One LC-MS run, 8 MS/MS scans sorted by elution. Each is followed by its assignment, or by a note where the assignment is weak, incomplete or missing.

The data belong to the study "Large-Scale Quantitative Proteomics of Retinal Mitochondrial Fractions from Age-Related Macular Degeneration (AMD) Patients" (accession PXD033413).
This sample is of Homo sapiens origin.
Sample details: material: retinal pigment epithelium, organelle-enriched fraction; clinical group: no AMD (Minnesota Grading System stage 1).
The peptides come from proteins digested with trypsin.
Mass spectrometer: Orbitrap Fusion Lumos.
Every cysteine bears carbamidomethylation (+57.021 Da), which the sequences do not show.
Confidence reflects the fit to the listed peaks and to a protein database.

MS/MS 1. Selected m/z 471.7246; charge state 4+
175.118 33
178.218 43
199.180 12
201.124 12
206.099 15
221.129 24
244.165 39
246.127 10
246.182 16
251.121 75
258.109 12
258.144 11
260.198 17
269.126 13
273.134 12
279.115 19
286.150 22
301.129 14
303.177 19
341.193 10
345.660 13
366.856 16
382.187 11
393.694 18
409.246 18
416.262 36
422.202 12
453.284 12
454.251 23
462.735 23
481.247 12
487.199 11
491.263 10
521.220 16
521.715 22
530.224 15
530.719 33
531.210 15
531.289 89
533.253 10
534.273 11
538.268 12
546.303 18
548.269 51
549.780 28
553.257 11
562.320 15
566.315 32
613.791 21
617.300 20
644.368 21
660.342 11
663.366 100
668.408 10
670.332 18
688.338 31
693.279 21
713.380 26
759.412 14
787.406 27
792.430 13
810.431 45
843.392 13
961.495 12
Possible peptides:
* QEACHLHNSYLDLQR - 0.90
Ions assigned: y4 (531.289), y3 (416.262), b9-NH3++ (530.719), y1 (175.118), y2-NH3 (286.150), y5 (644.368), y2 (303.177), b9-H2O++ (530.224), b2 (258.109), b8-NH3++ (487.199)

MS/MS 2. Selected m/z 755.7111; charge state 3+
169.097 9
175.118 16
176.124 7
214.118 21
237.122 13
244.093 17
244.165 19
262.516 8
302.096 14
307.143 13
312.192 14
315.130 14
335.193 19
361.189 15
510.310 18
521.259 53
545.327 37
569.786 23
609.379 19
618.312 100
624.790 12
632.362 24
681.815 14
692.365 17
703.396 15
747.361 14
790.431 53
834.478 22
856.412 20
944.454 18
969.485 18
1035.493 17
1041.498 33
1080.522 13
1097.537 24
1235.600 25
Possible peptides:
* VNFQIHHEGGENISASPLTSK - 0.90
Ions assigned: y8 (790.431), y5 (545.327), y6 (632.362), b2 (214.118), y3 (335.193), y18-NH3++ (944.454), int. EGG (244.093), b3 (361.189), y7 (703.396), b12++ (681.815), int. PLT (312.192), b11++ (624.790)

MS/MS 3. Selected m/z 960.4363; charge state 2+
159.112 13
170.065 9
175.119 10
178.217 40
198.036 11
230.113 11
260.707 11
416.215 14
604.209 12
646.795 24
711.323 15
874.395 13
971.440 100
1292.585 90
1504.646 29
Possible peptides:
* SVQTPDPSHPYGFSNMR - 0.90
Ions assigned: y8 (971.440), y11 (1292.585), y13 (1504.646), y11++ (646.795), y6 (711.323), b4 (416.215), y7 (874.395), a2 (159.112), int. QT (230.113), y1 (175.119)

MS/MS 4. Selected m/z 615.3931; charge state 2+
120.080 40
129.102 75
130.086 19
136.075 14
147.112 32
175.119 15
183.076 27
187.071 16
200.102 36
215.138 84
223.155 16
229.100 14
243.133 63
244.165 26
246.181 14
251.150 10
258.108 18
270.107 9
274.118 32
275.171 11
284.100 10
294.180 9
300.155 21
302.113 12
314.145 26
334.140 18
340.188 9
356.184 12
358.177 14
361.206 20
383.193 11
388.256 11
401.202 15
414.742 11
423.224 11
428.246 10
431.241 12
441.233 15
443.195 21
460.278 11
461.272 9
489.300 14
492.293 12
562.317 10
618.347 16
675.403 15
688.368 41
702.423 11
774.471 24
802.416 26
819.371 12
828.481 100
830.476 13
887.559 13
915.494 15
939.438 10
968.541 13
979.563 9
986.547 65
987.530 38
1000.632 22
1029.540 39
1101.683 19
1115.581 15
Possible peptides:
* KTLIVLTNVTK - 0.90
Ions assigned: y1-H2O (129.102), y1 (147.112), y7 (774.471), y9 (1000.632), y1-NH3 (130.086), y10 (1101.683), y6 (675.403), y8 (887.559), y5 (562.317), y4 (461.272)
Probably mixed in: IEGTPLETIQK (2+), giving b2 (243.133), y2 (275.171), b3 (300.155), y3 (388.256), b4 (401.202), y4 (489.300), y5 (618.347), y7 (828.481), y9 (986.547)

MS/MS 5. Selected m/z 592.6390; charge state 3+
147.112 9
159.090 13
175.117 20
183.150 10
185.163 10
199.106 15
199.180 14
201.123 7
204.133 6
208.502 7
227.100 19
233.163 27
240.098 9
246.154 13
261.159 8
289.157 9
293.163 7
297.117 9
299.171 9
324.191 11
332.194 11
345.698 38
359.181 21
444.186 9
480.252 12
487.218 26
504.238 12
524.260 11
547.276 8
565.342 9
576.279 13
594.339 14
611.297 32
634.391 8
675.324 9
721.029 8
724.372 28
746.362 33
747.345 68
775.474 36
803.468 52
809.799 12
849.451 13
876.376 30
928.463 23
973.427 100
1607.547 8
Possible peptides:
* PRPELPLPEGWEEAR - 0.99
Ions assigned: y8 (973.427), b7 (803.468), b6++ (345.698), a7 (775.474), y7 (876.376), y8++ (487.218), y1 (175.117), int. PE (227.100), int. PE-CO (199.106), immonium W (159.090), y2 (246.154), y4 (504.238), b4 (480.252)

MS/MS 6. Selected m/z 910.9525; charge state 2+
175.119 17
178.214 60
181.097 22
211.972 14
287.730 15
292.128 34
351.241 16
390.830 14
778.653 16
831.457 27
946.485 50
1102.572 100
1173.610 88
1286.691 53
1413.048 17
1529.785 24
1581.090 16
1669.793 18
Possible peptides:
* YQNELAGVDTELLAER - 0.90
Ions assigned: y10 (1102.572), y11 (1173.610), y12 (1286.691), y8 (946.485), b2 (292.128), y7 (831.457), y14 (1529.785), y1 (175.119)

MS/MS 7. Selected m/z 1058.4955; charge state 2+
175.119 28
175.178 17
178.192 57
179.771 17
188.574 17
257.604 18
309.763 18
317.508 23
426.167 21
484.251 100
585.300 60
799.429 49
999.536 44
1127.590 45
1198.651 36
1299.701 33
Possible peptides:
* YFDDEFTAQSITITPPDR - 0.99
Ions assigned: y4 (484.251), y5 (585.300), y7 (799.429), y10 (1127.590), y9 (999.536), y11 (1198.651), y12 (1299.701), y1 (175.119), b3 (426.167)

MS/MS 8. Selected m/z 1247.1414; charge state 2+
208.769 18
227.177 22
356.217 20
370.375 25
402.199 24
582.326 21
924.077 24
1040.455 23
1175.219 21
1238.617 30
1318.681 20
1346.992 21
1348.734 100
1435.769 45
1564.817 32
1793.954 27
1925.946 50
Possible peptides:
* TSGGVLWDLESPPVCLTVGPGPVR - 0.60
Ions assigned: y13 (1348.734), y14 (1435.769), y15 (1564.817), p-NH3++ (1238.617), b5 (402.199), y6 (582.326)